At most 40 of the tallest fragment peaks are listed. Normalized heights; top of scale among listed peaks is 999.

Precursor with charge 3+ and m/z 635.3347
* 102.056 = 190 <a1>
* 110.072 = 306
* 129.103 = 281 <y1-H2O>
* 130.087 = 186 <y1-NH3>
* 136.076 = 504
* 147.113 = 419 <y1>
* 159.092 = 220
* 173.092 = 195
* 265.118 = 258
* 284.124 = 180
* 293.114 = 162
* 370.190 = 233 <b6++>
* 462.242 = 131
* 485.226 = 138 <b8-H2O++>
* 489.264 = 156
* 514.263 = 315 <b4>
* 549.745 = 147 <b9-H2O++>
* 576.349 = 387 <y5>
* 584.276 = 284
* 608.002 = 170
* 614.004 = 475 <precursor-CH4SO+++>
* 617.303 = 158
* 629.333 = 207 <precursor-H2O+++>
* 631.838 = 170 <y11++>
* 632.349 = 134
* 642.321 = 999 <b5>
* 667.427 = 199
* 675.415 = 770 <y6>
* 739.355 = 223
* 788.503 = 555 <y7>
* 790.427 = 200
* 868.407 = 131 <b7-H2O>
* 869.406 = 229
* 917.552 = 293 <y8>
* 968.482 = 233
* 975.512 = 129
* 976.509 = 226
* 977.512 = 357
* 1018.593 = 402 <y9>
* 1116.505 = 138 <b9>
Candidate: ERLDQPM(+15.99)TEIVSRVSK
P(correct): 99%
Runners-up: -
Modifications: oxidation on M7
Elemental formula: C79H138N24O28S
Calculated mass: 1902.9833 Da
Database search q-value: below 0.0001
Taxon: Mus musculus
Measured neutral mass: 1902.982 Da

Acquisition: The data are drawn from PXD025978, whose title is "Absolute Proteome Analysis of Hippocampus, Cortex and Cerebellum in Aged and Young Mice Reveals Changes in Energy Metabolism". Taxon: Mus musculus. Recorded for this sample: strain: C57BL/10J; extract: SDS lysate, MED FASP LysC and trypsin digest. Digestion: trypsin. The instrument was Q Exactive HF, and the fragmentation method was HCD.